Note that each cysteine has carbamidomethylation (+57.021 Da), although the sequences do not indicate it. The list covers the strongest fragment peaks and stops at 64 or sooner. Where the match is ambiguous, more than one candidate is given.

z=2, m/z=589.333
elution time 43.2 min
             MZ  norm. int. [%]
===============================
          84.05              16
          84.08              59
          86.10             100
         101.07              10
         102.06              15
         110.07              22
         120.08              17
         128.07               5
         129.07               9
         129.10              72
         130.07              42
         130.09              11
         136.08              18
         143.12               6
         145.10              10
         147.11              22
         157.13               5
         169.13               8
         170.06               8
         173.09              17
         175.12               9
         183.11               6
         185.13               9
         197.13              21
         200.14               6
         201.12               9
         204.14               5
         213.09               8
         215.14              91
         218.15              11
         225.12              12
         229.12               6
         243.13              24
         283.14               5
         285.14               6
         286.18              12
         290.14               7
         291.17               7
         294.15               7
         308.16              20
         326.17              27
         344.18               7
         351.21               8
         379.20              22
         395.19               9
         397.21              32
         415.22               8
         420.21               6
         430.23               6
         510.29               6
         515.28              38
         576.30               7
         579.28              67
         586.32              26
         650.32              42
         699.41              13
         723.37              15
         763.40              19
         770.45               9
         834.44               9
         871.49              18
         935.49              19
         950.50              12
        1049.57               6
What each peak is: y1+ (147.11), y2+ (204.14), y3+ (291.17), y4+ (420.21), y6+ (576.30), y7+ (723.37), y9+ (950.50), y10+ (1049.57), y1-H2O+ (129.10), y1-NH3+ (130.09), imm(E-H2O) (84.05), imm(K-NH3) (84.08), imm(L/I) (86.10), imm(E) (102.06), imm(F) (120.08)
Peptide call: KVNIFGVESGK (98%)
Elemental formula: C53H88N14O16 | Calculated monoisotopic mass: 1176.6503 Da | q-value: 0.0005 | Protein match: Superkiller complex protein 8 (SKIC8, Q9GZS3) | Position in protein: 129-139 | Organism: Homo sapiens | Precursor neutral mass: 1176.651 Da | Peptide ends: one end was not made by the enzyme | Order taken from the database: N3-I4, G6-V7

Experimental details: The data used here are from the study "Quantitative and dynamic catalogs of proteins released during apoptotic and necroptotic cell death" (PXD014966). The sample was sourced from Homo sapiens. Experimental condition: treatment: vehicle (DMSO); time: 7 h; method: label-free. Cleavage enzyme: trypsin. Fragmentation used: HCD.